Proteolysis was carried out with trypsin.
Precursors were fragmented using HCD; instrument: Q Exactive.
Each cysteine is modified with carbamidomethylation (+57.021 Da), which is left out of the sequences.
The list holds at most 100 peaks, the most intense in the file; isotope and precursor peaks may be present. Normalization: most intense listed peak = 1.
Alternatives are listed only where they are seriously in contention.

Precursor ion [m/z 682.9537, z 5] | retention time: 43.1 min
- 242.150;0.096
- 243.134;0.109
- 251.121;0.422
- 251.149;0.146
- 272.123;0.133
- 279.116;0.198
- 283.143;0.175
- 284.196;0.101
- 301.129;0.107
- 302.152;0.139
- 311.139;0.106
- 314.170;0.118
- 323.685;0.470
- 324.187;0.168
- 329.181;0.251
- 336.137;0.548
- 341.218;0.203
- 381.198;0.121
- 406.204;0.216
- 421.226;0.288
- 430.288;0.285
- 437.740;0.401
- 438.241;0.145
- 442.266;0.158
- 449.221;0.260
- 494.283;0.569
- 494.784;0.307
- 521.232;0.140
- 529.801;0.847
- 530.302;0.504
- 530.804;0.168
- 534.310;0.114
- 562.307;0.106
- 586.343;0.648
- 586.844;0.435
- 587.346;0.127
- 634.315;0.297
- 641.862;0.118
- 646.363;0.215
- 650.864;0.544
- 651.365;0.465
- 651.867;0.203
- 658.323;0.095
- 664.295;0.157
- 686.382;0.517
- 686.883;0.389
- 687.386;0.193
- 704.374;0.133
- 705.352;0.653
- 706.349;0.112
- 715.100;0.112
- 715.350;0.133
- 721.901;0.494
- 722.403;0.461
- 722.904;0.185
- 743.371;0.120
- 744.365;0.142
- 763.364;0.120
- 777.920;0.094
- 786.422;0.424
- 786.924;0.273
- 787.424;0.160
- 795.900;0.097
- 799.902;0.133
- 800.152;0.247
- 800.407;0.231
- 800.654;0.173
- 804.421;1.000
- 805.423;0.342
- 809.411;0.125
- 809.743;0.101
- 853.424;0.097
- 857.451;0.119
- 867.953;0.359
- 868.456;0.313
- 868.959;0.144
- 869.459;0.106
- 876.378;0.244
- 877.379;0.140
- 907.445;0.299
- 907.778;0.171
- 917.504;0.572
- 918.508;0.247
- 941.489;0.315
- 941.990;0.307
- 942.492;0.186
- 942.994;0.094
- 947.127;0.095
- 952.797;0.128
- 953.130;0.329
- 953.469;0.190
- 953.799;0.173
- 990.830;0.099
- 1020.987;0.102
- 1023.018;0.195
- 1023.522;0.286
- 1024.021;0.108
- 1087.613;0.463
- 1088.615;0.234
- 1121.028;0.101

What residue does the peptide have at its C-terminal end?
The residue is arginine (R).

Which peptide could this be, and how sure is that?
- TLNLIHYMHDKYFYEAAELALIDTDVRR: 99%

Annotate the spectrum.
243.134 int EL | 251.149 int IH | 272.123 int EAA | 283.143 int YF-CO | 301.129 int HY | 311.139 int YF | 314.170 int AEL | 323.685 y5^2+ | 324.187 y5^2+ M+1 | 329.181 b3 | 341.218 int LNL | 381.198 y6^2+ | 430.288 y3 | 437.740 y7^2+ | 438.241 y7^2+ M+1 | 442.266 b4 | 494.283 y8^2+ | 494.784 y8^2+ M+1 | 529.801 y9^2+ | 530.302 y9^2+ M+1 | 530.804 y9^2+ M+2 | 586.343 y10^2+ | 586.844 y10^2+ M+1 | 587.346 y10^2+ M+2 | 641.862 y11-H2O^2+ | 646.363 y5 | 650.864 y11^2+ | 651.365 y11^2+ M+1 | 651.867 y11^2+ M+2 | 686.382 y12^2+ | 686.883 y12^2+ M+1 | 687.386 y12^2+ M+2 | 721.901 y13^2+ | 722.403 y13^2+ M+1 | 722.904 y13^2+ M+2 | 744.365 y6-NH3 | 786.422 y14^2+ | 786.924 y14^2+ M+1 | 787.424 y14^2+ M+2 | 857.451 y7-NH3 | 867.953 y15^2+ | 868.456 y15^2+ M+1 | 868.959 y15^2+ M+2 | 869.459 y15^2+ M+3 | 941.489 y16^2+ | 941.990 y16^2+ M+1 | 942.492 y16^2+ M+2 | 942.994 y16^2+ M+3 | 952.797 y23^3+ | 953.130 y23^3+ M+1 | 953.469 y23^3+ M+2 | 953.799 y23^3+ M+3 | 1023.018 y17^2+ | 1023.522 y17^2+ M+1 | 1024.021 y17^2+ M+2

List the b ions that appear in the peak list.
b3 and b4.

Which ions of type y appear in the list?
y3, y5, y6, y7, y8, y9, y10, y11, y12, y13, y14, y15, y16, y17 and y23.

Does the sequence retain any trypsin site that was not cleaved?
missed=2; after K11 and R27.

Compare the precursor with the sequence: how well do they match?
Expected m/z 682.9499; deviation +5.6 ppm.